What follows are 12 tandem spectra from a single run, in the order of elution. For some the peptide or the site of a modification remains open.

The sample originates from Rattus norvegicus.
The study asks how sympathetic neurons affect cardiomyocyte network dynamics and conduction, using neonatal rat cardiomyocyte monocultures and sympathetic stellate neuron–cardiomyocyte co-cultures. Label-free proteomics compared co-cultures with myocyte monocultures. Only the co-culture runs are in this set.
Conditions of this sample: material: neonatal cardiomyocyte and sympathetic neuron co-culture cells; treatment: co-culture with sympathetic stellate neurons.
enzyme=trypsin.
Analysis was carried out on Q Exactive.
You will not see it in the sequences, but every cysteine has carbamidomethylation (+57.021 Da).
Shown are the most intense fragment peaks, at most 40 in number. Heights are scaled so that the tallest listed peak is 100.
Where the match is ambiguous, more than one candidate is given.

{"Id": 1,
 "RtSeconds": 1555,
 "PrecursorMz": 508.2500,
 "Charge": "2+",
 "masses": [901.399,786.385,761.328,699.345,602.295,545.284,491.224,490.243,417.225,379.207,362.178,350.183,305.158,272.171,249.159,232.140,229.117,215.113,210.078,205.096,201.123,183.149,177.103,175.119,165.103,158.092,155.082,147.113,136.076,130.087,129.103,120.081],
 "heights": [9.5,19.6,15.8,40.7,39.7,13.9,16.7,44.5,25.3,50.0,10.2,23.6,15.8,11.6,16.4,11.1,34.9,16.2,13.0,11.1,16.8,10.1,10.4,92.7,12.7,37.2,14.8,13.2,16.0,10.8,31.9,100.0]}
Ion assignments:
175.119,y1
417.225,y4
545.284,y5
602.295,y6
699.345,y7
350.183,y7++
786.385,y8
901.399,y9
229.117,b2
158.092,y1-NH3
201.123,a2
155.082,PG internal
Plausible peptides:
1. LDSPGQGGQR at M+1 (almost certain, 99%)

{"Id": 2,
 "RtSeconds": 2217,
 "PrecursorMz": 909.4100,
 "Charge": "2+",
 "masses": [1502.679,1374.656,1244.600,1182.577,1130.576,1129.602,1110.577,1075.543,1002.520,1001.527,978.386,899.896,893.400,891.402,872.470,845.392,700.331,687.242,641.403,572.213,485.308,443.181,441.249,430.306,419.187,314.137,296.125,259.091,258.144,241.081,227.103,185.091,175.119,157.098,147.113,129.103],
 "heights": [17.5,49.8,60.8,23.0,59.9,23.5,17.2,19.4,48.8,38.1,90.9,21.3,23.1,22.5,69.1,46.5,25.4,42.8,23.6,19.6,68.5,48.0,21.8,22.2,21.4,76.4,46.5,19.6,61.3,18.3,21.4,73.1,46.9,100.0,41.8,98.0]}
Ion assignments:
147.113,y1
485.308,y4
641.403,y5
872.470,y7
1001.527,y8
1244.600,y10
1502.679,y12
185.091,b2
314.137,b3
443.181,b4
572.213,b5
687.242,b6
129.103,y1-H2O
258.144,y2-NH3
296.125,b3-H2O
157.098,a2
899.896,p-NH3++
227.103,PE internal
241.081,EE-H2O internal
259.091,EE internal
Plausible peptides:
1. SPEEEDQEACRPLQK at M+2 (almost certain, 99%)

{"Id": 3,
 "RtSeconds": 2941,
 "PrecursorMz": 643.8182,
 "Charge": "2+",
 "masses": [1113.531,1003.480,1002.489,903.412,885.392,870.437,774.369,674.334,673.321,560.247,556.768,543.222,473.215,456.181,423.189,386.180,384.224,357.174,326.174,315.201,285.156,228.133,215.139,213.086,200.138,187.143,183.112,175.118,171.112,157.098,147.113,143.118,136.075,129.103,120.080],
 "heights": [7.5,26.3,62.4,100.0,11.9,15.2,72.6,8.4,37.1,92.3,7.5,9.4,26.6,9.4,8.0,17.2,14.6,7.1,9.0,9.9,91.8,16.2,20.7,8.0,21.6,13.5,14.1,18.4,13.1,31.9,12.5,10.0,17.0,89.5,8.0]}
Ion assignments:
175.118,y1
386.180,y4
473.215,y5
560.247,y6
673.321,y7
774.369,y8
903.412,y9
1002.489,y10
157.098,b2
285.156,b3
384.224,b4
456.181,y5-NH3
543.222,y6-NH3
885.392,y9-H2O
1113.531,y11-NH3
556.768,y11-H2O++
129.103,a2
187.143,TI-CO internal
200.138,VQ-CO internal
215.139,TI internal
228.133,VQ internal
357.174,QVE internal
Plausible peptides:
1. GVQVETISSGD[-18.0106]GR (highly likely, 85%)

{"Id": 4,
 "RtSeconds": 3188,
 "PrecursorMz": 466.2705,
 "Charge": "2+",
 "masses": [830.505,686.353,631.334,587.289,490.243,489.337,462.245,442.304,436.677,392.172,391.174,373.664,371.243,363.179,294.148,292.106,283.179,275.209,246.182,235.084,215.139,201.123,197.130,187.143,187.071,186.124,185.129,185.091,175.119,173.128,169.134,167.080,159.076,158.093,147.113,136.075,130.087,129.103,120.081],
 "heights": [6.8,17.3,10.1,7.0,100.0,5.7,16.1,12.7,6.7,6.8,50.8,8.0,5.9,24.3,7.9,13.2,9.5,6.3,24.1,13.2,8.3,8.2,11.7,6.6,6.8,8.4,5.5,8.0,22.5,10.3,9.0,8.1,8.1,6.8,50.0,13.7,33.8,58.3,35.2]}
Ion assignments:
147.113,y1
246.182,y2
442.304,y4
235.084,b2
292.106,b3
391.174,b4
490.243,b5
294.148,b6++
129.103,y1-H2O
130.087,y1-NH3
363.179,a4
462.245,a5
169.134,VP-CO internal
197.130,VP internal
Plausible peptides:
1. HN[-17.0265]GVVPVVK (more likely than not, 75%)

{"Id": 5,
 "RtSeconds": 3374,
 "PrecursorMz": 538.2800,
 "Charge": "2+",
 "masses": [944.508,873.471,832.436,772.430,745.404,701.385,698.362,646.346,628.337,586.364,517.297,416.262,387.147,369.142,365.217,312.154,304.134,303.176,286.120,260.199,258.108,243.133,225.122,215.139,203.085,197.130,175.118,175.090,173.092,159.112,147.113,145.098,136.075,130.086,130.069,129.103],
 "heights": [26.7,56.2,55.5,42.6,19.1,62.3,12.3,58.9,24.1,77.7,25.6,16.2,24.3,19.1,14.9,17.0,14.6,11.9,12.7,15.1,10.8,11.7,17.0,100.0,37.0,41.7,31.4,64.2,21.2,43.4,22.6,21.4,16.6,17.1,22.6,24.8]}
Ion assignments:
175.118,y1
303.176,y2
416.262,y3
586.364,y5
701.385,y6
772.430,y7
873.471,y8
944.508,y9
203.085,b2
304.134,b3
286.120,b3-H2O
175.090,a2
145.098,AT-CO internal
173.092,AT internal
Plausible peptides:
1. MATADGLIQR (almost certain, 99%)

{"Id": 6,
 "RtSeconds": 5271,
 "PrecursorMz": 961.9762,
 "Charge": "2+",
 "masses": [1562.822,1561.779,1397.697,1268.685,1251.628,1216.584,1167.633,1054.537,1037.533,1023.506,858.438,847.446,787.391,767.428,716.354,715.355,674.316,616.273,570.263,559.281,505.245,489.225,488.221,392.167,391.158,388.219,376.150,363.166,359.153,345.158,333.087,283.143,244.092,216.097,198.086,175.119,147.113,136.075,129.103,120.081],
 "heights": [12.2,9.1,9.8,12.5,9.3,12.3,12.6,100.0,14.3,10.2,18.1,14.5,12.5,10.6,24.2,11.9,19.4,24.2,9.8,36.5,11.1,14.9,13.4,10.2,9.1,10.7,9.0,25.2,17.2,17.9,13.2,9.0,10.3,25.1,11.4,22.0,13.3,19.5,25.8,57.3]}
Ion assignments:
147.113,y1
388.219,y4
559.281,y6
674.316,y7
787.391,y8
858.438,y9
1054.537,y11
1167.633,y12
1268.685,y13
216.097,b2
363.166,b3
129.103,y1-H2O
1037.533,y11-NH3
198.086,b2-H2O
345.158,b3-H2O
120.081,Imm-F
136.075,Imm-Y
Plausible peptides:
1. NTFYETLPVAIN[+0.9840]GNGPSK (almost certain, 98%)

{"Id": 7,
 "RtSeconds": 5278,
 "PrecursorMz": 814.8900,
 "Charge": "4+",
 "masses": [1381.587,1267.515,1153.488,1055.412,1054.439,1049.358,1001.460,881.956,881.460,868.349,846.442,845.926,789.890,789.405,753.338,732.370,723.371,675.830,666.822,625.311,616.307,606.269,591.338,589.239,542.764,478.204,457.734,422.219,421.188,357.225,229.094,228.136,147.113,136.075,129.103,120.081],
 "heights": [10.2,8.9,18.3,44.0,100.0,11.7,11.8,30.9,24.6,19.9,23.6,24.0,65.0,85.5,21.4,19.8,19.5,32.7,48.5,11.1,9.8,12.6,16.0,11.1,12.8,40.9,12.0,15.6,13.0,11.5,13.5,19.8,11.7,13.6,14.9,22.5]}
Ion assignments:
147.113,y1
421.188,y4
478.204,y5
606.269,y6
753.338,y7
868.349,y8
1054.439,y10
1153.488,y11
1267.515,y12
1381.587,y13
357.225,b3
591.338,b5
422.219,b7++
457.734,b8++
625.311,b11++
675.830,b12++
732.370,b13++
789.890,b14++
846.442,b15++
881.956,b16++
129.103,y1-H2O
589.239,y6-NH3
542.764,b10-H2O++
616.307,b11-H2O++
666.822,b12-H2O++
723.371,b13-H2O++
228.136,LN internal
229.094,NN internal
120.081,Imm-F
Plausible peptides:
1. SLRPHHDASTFTIN[+0.9840]IALNNVGEDFQGGGCK (more likely than not, 65%)
2. SLRPHHDASTFTINIALNNVGEDFQGGGCK at M+1 (less likely, 15%)
3. SLRPHHDASTFTINIALN[+0.9840]NVGEDFQGGGCK (less likely, 10%)
4. SLRPHHDASTFTINIALNN[+0.9840]VGEDFQGGGCK (less likely, 5%)

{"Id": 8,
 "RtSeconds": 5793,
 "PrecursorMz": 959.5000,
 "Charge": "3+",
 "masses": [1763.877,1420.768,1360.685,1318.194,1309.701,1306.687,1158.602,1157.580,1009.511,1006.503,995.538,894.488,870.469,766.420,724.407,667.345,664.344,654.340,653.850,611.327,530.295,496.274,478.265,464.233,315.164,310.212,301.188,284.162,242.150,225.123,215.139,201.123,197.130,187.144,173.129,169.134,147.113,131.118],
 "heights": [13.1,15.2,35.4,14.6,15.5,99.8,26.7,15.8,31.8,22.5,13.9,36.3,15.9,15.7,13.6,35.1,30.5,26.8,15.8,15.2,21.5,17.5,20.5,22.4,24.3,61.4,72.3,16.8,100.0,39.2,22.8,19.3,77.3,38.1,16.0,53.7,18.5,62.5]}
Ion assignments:
147.113,y1
301.188,y3
530.295,y5
667.345,y6
766.420,y7
894.488,y9
1009.511,y10
1306.687,y13
653.850,y13++
1763.877,y18
242.150,b2
870.469,b8
284.162,y3-NH3
225.123,b2-NH3
1309.701,b13-NH3
169.134,PV-CO internal
173.129,SI-CO internal
187.144,TL-CO internal
197.130,PV internal
201.123,SI internal
215.139,TL internal
310.212,PVI internal
Plausible peptides:
1. LQPVIMSTLQGTGELPSIDGAVHTQPGK at M+2 (about even, 50%)
2. LQPVIMSTLQ[+0.9840]GTGELPSIDGAVHTQPGK at M+1 (about even, 40%)

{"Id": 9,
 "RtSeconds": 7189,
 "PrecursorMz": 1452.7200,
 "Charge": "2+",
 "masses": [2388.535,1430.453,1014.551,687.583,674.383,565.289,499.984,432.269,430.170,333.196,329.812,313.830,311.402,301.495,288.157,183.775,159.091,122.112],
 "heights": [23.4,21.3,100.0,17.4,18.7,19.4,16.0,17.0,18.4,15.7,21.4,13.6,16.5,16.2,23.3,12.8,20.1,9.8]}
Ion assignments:
333.196,y2
432.269,y3
1014.551,y9
288.157,b3
430.170,WQD internal
159.091,Imm-W
Plausible peptides:
1. SSIVWQDVFDDQVELQPGTVVEVWK at M+1 (about even, 40%)
2. SSIVWQ[+0.9840]DVFDDQVELQPGTVVEVWK (less likely, 5%)
3. SSIVWQDVFDDQVELQ[+0.9840]PGTVVEVWK (less likely, 5%)
4. SSIVWQDVFDDQ[+0.9840]VELQPGTVVEVWK (less likely, 5%)

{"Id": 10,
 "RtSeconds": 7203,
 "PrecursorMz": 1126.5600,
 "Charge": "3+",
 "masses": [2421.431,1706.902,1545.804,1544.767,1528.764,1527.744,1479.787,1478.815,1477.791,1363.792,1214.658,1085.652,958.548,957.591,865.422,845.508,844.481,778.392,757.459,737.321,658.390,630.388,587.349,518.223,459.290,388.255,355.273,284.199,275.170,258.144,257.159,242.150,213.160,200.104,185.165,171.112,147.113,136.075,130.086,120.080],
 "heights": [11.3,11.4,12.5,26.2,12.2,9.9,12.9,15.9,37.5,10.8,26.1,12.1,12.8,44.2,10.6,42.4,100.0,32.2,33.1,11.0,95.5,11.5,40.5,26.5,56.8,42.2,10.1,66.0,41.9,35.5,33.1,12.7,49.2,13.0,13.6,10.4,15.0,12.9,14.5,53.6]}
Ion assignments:
147.113,y1
275.170,y2
388.255,y3
459.290,y4
587.349,y5
658.390,y6
757.459,y7
844.481,y8
957.591,y9
1085.652,y10
1214.658,y11
1544.767,y14
171.112,b2
130.086,y1-NH3
257.159,y2-H2O
258.144,y2-NH3
1527.744,y14-NH3
200.104,QA internal
242.150,QL internal
120.080,Imm-F
Plausible peptides:
1. LGM[+15.9949]TDIFSSTQADFTSLSDQEQLSVAQALQK at M+2 (highly likely, 85%)

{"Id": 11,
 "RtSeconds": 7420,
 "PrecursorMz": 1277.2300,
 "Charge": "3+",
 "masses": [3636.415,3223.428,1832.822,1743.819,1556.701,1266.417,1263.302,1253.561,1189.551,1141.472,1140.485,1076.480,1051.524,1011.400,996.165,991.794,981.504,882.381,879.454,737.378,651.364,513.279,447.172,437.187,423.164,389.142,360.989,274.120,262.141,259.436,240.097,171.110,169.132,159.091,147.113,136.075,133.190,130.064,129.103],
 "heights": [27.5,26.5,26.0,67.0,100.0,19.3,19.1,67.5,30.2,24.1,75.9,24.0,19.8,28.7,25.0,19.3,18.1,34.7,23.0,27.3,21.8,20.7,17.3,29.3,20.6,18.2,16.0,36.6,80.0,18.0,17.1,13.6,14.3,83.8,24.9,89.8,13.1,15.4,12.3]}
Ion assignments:
147.113,y1
262.141,y2
882.381,y8
1140.485,y10
1253.561,y11
171.110,b2
1556.701,b13
129.103,y1-H2O
1076.480,y10-CH4SO
447.172,WME internal
136.075,Imm-Y
159.091,Imm-W
Plausible peptides:
1. VAYTEADYYHTELWMEQALMQLEEGEM[+15.9949]STVDK at M+3 (about even, 50%)
2. VAYTEADYYHTELWMEQ[+0.9840]ALMQLEEGEM[+15.9949]STVDK at M+2 (less likely, 5%)

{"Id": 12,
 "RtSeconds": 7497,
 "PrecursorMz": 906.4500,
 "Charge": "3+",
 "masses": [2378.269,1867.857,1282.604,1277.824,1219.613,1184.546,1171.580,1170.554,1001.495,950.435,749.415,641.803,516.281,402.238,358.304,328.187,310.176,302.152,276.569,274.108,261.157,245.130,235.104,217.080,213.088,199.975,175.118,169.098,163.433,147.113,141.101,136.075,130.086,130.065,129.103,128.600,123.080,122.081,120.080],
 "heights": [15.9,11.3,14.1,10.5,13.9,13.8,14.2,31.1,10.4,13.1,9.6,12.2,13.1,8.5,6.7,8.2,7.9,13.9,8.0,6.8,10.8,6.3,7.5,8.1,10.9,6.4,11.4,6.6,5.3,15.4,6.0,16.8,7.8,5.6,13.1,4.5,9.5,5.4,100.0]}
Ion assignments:
147.113,y1
310.176,y2
1282.604,y11
641.803,y11++
235.104,b2
1001.495,b9
1219.613,b11
129.103,y1-H2O
130.086,y1-NH3
141.101,PA-CO internal
169.098,PA internal
120.080,Imm-F
136.075,Imm-Y
Plausible peptides:
1. FSPAEVEQLFALTPM[+15.9949]DLTGNIDYK at M+2 (more likely than not, 80%)
2. FSPAEVEQLFALTP[+15.9949]MDLTGNIDYK at M+2 (less likely, 10%)